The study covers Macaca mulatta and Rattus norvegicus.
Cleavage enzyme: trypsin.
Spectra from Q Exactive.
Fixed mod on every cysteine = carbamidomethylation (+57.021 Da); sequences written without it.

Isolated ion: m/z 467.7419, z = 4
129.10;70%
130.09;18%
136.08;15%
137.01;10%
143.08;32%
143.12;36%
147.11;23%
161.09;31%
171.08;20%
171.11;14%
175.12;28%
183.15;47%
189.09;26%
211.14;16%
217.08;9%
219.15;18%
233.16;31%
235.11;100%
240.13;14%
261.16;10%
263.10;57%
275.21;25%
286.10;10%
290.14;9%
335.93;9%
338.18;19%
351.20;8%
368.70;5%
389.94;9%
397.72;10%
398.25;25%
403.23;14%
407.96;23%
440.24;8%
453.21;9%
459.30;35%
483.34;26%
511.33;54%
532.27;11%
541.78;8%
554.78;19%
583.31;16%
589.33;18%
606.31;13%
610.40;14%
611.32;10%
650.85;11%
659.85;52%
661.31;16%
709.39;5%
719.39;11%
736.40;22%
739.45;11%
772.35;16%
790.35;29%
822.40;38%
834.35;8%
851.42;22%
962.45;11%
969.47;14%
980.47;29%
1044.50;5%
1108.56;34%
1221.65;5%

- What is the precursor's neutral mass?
  The value is 1866.938 Da, the product of (m/z − 1.00728) and 4.

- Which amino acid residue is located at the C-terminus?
  Lysine, K.

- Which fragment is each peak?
  y1-H2O 129.10, y1-NH3 130.09, y1 147.11, a2 161.09, b2-H2O 171.08, b2 189.09, y2 275.21, b3-H2O 286.10, y6++ 368.70, y11+++ 440.24, y9++ 554.78, y5 589.33, y10++ 611.32, y11-H2O++ 650.85, y11++ 659.85, y12++ 709.39, y6 736.40, y7 851.42, y8-H2O 962.45, y8 980.47, y9 1108.56, y10 1221.65

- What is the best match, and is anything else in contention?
  STDFVPIKEDFGQEKK
P(correct): 0.99

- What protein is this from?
  Microtubule-associated protein 1B (EGK_16567, G7MU92, Macaca mulatta), residues 1462 to 1477 (shared; other genes: 1).

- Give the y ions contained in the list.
  y1, y2, y5, y6, y7, y8, y9, y10, y11 and y12.